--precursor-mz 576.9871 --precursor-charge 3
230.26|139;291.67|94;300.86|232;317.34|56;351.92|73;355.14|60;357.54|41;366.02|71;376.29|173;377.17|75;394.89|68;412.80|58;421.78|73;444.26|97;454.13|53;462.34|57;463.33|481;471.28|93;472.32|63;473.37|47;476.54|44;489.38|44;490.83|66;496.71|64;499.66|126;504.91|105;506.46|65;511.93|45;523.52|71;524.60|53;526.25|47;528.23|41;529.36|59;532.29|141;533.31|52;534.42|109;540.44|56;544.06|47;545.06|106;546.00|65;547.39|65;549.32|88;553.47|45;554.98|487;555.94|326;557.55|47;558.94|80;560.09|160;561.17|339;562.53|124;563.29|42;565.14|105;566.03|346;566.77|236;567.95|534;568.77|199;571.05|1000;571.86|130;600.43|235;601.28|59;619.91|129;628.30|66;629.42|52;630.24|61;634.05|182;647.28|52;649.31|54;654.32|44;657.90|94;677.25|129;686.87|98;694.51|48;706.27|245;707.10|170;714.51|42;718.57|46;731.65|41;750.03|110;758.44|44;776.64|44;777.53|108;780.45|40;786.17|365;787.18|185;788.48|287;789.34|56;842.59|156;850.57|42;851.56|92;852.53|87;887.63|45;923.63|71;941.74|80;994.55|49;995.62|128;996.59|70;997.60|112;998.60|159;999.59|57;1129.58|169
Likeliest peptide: [TMT6plex]-LEGGQQVGMHSK[TMT6plex]
Estimated confidence: firm
Next best: none
Precursor mass error: +0.0 ppm; Bonds covered: 7 of 11; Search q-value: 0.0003; Protein: Serine/threonine-protein kinase Nek9 (NEK9, Q8TD19); Protein positions: 934-945; Organism: Homo sapiens
Peaks accounted for:
mz,ion
300.86,y3++
376.29,y1
421.78,b6++
444.26,y6++ or a2
463.33,y2
471.28,b7++
529.36,b3
571.05,precursor-H2O+++
600.43,y3
601.28,y3 isotope
634.05,b10++
677.25,b11++
788.48,y5
789.34,y5 isotope
842.59,b6
887.63,y6
997.60,y7-H2O
998.60,b8
999.59,b8 isotope
1129.58,b9

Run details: The biological material was derived from Homo sapiens. The sample was digested using trypsin. Which instrument and fragmentation? Orbitrap Fusion Lumos and CID. Fragment m/z values are accurate only to about 0.5.